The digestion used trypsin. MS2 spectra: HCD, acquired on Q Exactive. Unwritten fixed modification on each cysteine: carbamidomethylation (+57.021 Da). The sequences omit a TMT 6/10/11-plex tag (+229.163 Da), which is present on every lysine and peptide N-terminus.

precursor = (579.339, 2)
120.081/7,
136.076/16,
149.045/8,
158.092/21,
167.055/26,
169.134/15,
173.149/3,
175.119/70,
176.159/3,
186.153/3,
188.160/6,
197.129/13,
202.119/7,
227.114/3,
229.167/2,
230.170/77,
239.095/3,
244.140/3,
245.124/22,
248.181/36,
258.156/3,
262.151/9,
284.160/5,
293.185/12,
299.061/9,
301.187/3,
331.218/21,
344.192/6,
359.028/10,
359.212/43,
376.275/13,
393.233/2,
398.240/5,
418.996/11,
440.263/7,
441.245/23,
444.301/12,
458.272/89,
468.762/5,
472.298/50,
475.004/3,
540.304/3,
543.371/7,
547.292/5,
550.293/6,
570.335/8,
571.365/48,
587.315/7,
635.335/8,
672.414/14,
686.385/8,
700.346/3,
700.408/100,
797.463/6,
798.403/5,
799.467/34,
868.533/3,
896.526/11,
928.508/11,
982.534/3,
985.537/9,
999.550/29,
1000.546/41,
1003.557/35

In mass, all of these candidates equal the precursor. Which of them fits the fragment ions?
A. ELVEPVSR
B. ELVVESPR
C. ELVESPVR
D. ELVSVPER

A fits best. Matched fragment ions of the b and y series: 12 for A, 7 for B, 9 for C and 7 for D.

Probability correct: 0.99
Peak annotations: {"b(4)": 700.408, "y(4)": 458.272, "intact tag": 230.170, "y(1)": 175.119, "b(2)": 472.298, "b(3)": 571.365, "b(1)": 359.212, "y(7)": 799.467, "y(4)-NH3": 441.245, "y(2)-NH3": 245.124, "a(1)": 331.218, "y(1)-NH3": 158.092, "int(PV-CO)": 169.134, "a(4)": 672.414, "int(PV)": 197.129, "a(2)": 444.301, "b(6)": 896.526, "y(2)": 262.151, "y(6)": 686.385, "prec-H2O++": 570.335, "a(3)": 543.371, "y(5)": 587.315, "y(4)-H2O": 440.263, "b(5)": 797.463, "y(3)-NH3": 344.192, "int(PVS)": 284.160, "a(6)": 868.533, "y(2)-H2O": 244.140}